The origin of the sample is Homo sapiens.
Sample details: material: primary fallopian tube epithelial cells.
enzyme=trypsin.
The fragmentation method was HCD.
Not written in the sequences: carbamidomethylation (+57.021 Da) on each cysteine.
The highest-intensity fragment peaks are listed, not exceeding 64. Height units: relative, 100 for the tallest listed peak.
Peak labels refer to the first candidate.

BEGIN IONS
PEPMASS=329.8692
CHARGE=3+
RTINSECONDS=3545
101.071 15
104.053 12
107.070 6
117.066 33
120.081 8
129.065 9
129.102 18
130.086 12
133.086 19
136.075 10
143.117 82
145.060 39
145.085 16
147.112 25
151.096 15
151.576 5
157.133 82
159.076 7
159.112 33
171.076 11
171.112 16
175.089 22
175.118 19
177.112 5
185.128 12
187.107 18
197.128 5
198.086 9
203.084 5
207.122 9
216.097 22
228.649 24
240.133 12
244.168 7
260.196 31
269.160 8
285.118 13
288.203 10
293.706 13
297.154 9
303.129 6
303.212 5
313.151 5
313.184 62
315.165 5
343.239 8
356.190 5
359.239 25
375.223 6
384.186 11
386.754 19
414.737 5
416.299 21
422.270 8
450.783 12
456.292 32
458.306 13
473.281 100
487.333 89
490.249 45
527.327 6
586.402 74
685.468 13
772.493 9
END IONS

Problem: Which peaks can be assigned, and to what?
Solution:
* 147.11 = y1
* 303.21 = y2
* 416.30 = y3
* 487.33 = y4
* 244.17 = y4 2+
* 586.40 = y5
* 293.71 = y5 2+
* 685.47 = y6
* 343.24 = y6 2+
* 772.49 = y7
* 386.75 = y7 2+
* 422.27 = y8 2+
* 450.78 = y9 2+
* 145.06 = b2
* 216.10 = b3
* 303.13 = b4
* 129.10 = y1-H2O
* 130.09 = y1-NH3
* 198.09 = b3-H2O
* 285.12 = b4-H2O
* 384.19 = b5-H2O
* 117.07 = a2
* 315.17 = internal GASV

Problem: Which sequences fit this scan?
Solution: SGASVVAIRK (very strong)

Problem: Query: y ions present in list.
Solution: y1, y2, y3, y4, y5, y6, y7, y8 and y9.

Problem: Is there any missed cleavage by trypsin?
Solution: 1 found, after R9.